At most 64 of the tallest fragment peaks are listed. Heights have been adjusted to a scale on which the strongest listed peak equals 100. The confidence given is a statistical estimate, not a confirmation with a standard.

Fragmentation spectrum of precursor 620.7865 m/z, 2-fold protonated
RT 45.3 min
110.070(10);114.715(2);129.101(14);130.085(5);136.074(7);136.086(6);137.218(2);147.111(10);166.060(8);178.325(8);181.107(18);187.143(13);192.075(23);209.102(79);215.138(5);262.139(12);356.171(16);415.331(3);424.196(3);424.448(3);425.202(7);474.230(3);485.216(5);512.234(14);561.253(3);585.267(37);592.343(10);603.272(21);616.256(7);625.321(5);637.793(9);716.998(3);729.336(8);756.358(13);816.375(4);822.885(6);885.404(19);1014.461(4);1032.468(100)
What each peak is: 1032.47 -> y8, 209.10 -> b2, 585.27 -> y9^2, 885.40 -> y7, 181.11 -> a2, 356.17 -> b3, 129.10 -> y1-H2O, 512.23 -> y4, 756.36 -> y6, 262.14 -> y2, 147.11 -> y1, 110.07 -> immonium H, 729.34 -> b6, 136.07 -> immonium Y, 425.20 -> y3, 616.26 -> b5, 625.32 -> y5, 485.22 -> b4, 130.09 -> y1-NH3, 816.38 -> b7, 1014.46 -> y8-H2O
Peptide call: AHFEMLSYDK (confidence 99%)
Mass error: -0.8 ppm
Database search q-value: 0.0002
Taxon: Rhodotorula toruloides
Stretches of unproven order: none

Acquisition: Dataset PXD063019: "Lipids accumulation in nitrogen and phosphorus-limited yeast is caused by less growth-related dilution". Species in the dataset: Yarrowia lipolytica and Rhodotorula toruloides. The sample: strain: IFO0880; material: cells; method: label-free data-dependent acquisition, Orbitrap Fusion Lumos. Enzyme: trypsin. Fragmented by HCD.